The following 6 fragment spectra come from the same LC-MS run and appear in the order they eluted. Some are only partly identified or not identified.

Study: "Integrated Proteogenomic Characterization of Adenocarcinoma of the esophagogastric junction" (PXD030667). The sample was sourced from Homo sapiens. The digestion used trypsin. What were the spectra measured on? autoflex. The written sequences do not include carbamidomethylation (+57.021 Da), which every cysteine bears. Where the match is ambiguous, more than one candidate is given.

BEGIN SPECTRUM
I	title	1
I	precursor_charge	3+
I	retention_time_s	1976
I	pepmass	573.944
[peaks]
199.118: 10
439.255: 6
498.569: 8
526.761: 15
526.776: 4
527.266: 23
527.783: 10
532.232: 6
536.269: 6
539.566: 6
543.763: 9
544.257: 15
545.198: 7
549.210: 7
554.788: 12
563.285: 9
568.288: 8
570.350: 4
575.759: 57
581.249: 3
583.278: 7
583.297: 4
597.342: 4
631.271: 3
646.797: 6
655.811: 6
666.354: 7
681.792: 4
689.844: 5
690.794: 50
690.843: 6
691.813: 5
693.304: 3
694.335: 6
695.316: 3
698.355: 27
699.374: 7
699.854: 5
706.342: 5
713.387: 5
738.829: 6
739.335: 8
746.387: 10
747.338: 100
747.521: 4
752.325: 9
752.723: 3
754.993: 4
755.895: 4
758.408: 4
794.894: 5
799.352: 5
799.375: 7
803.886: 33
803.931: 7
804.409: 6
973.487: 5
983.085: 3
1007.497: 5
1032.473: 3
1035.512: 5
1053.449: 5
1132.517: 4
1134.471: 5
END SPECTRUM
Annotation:
* 526.776 = y9-H3PO4^2+
* 568.288 = precursor-NH3^3+
* 570.350 = b5
* 575.759 = y9^2+
* 581.249 = y4-NH3
* 597.342 = y5-H3PO4
* 631.271 = y10-H2O^2+
* 681.792 = y11-H2O^2+
* 690.794 = y11^2+
* 695.316 = y5
* 698.355 = y12-H3PO4^2+
* 738.829 = y12-NH3^2+
* 739.335 = y12-NH3^2+ isotope
* 747.338 = y12^2+
* 794.894 = y13-H2O^2+
* 803.886 = y13^2+
* 1007.497 = b9-H2O
* 1053.449 = y8
* 1132.517 = y9-H2O
Peptide candidates:
* ILLTEPPM(+15.99)NPT(+79.97)KNR: 90%
Calculated monoisotopic mass: 1718.8427 Da | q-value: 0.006

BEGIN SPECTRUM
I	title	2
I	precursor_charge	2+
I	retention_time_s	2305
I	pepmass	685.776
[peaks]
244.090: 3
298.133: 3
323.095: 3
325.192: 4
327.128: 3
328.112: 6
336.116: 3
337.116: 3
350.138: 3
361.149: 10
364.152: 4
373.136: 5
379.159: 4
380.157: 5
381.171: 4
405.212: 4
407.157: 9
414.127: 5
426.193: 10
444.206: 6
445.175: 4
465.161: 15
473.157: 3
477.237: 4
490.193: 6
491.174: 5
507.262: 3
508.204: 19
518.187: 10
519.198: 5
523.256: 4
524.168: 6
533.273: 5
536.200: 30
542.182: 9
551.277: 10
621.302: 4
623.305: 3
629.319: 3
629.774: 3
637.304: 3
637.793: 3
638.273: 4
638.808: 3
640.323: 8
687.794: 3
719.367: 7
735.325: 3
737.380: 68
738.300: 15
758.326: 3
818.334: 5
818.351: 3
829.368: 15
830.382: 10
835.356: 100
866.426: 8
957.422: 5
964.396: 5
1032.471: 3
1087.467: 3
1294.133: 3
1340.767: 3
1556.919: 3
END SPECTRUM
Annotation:
* 244.090 = b3
* 336.116 = internal DGY
* 379.159 = a4
* 407.157 = b4
* 414.127 = y3
* 444.206 = y4-H3PO4
* 465.161 = internal DGYE
* 508.204 = a5
* 518.187 = b5-H2O
* 524.168 = y4-H2O
* 536.200 = b5
* 542.182 = y4
* 551.277 = internal PPVQE
* 640.323 = y6-H3PO4
* 737.380 = y7-H3PO4
* 738.300 = y6
* 818.334 = y7-NH3
* 829.368 = b8
* 835.356 = y7
* 866.426 = y8-H3PO4
* 957.422 = b9
* 964.396 = y8
Peptide candidates:
* ADGYEPPVQES(+79.97)V: 99%
Calculated monoisotopic mass: 1369.5439 Da | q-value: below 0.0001

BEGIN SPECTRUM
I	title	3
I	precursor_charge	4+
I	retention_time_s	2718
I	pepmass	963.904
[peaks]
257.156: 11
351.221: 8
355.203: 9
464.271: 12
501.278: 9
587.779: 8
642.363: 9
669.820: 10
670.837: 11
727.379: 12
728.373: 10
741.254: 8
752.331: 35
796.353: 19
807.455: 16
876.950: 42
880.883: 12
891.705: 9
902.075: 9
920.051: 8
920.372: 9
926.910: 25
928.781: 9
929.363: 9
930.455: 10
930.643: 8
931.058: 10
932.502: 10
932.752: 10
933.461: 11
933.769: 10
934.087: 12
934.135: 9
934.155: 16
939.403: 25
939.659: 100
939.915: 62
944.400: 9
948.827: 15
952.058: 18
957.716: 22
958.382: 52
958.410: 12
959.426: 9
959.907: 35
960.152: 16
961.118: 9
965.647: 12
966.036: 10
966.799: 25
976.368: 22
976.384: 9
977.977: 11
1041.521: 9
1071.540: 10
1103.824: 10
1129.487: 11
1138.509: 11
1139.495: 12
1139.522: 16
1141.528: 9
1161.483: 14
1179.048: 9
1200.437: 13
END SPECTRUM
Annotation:
* 355.203 = y3-H2O
* 670.837 = y11^2+
* 727.379 = y12^2+
* 891.705 = y22^3+
* 939.403 = precursor-H3PO4^4+
* 939.659 = precursor-H3PO4^4+ isotope
* 939.915 = precursor-H3PO4^4+ 2nd isotope
* 1200.437 = b21^2+
Peptide candidates:
* ANTSGDFEKDDDAY(+79.97)KTEDSDDIHFEPVVQMPEK: 35%
* ANTS(+79.97)GDFEKDDDAYKTEDSDDIHFEPVVQMPEK: 10%
* ANTSGDFEKDDDAYKTEDS(+79.97)DDIHFEPVVQMPEK: 5%
* anything else: 50%
These differ only in where the modification sits.

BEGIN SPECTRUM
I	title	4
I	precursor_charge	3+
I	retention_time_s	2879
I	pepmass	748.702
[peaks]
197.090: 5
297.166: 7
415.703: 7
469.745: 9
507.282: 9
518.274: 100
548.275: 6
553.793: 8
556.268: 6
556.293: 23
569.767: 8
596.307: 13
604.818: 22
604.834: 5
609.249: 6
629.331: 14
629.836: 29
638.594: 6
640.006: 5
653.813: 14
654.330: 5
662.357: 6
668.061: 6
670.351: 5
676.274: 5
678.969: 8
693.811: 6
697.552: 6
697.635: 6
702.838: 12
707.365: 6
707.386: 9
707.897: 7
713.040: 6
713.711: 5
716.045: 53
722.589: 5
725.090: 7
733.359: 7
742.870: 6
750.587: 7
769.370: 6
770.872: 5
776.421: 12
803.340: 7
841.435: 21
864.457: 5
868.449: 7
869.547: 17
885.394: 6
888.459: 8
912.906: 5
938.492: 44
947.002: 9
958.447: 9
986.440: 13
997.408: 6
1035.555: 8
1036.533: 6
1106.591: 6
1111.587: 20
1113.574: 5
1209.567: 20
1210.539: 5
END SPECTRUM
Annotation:
* 415.703 = b8-H3PO4^2+
* 469.745 = y8^2+
* 518.274 = y9^2+
* 553.793 = y10^2+
* 556.293 = b11-H3PO4^2+
* 569.767 = b10^2+
* 596.307 = b6-H3PO4
* 604.818 = b12-H3PO4^2+
* 653.813 = b12^2+
* 676.274 = b6-H2O
* 707.386 = y13^2+
* 716.045 = precursor-H3PO4^3+
* 733.359 = b7-H3PO4
* 841.435 = y7
* 938.492 = y8
* 947.002 = y17^2+
* 1035.555 = y9
* 1106.591 = y10
* 1111.587 = b11-H3PO4
* 1209.567 = b11
Peptide candidates:
* AS(+79.97)LENVHPPIAPPPTEIPER: 90%
Calculated monoisotopic mass: 2243.0987 Da | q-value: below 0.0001

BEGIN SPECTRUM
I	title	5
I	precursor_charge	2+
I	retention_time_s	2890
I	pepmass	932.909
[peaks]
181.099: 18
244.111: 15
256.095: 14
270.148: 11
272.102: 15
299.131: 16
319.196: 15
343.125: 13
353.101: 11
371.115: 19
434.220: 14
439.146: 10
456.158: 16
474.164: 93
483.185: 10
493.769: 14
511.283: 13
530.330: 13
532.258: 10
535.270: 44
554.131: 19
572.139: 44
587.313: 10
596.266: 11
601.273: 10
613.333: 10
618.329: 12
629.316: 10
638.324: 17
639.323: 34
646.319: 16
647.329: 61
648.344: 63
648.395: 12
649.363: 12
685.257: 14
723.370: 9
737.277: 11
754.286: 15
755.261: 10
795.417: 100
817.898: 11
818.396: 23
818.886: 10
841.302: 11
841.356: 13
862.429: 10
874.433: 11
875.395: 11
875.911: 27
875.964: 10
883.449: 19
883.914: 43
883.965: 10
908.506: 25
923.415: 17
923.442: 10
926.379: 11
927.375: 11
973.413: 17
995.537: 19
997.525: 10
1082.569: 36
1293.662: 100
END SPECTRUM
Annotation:
* 272.102 = b3-H3PO4
* 299.131 = internal PNS
* 319.196 = y3
* 434.220 = y4
* 474.164 = b5-H3PO4
* 535.270 = y5
* 554.131 = b5-H2O
* 572.139 = b5
* 638.324 = y12-H2O^2+
* 646.319 = internal PNSSIF
* 647.329 = y12^2+
* 648.344 = y6
* 685.257 = b7-H3PO4
* 795.417 = y7
* 818.396 = y16-H3PO4^2+
* 883.914 = precursor-H3PO4^2+
* 908.506 = y8
* 995.537 = y9
* 1082.569 = y10
* 1293.662 = y12
Peptide candidates:
* MS(+79.97)ASDPNSSIFLTDTAK: 60%
* MSAS(+79.97)DPNSSIFLTDTAK: 40%
These differ only in where the modification sits.

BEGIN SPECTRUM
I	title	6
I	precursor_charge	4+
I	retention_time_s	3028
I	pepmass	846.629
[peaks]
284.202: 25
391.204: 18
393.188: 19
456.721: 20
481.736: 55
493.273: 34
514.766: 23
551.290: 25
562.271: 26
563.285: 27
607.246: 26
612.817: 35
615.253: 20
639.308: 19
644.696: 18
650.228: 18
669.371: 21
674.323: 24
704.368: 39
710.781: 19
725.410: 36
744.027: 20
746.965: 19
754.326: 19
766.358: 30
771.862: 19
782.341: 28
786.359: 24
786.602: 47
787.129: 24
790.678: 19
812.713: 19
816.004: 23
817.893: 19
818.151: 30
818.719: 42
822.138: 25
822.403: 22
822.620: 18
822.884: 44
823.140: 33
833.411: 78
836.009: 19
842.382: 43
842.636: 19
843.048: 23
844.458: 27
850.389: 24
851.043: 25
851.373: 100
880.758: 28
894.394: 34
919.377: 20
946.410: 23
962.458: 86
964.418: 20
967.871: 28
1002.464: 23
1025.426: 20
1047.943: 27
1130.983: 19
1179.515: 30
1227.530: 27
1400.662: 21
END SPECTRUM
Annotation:
* 493.273 = b4
* 704.368 = b7
* 725.410 = b14^2+
* 822.138 = precursor-H3PO4^4+
* 833.411 = b8
* 842.382 = precursor-NH3^4+
* 842.636 = precursor-NH3^4+ isotope
* 851.043 = y21^3+
* 964.418 = y25^3+
* 967.871 = y15^2+
* 1227.530 = y20^2+
Peptide candidates:
* LEHLGPGEPPPVLLLQDDRHSTS(+79.97)SS(+79.97)EQER: 15%
* LEHLGPGEPPPVLLLQDDRHSTSS(+79.97)S(+79.97)EQER: 10%
* LEHLGPGEPPPVLLLQDDRHSTS(+79.97)S(+79.97)SEQER: 10%
* LEHLGPGEPPPVLLLQDDRHS(+79.97)TSSS(+79.97)EQER: 5%
* anything else: 60%
These differ only in where the modification sits.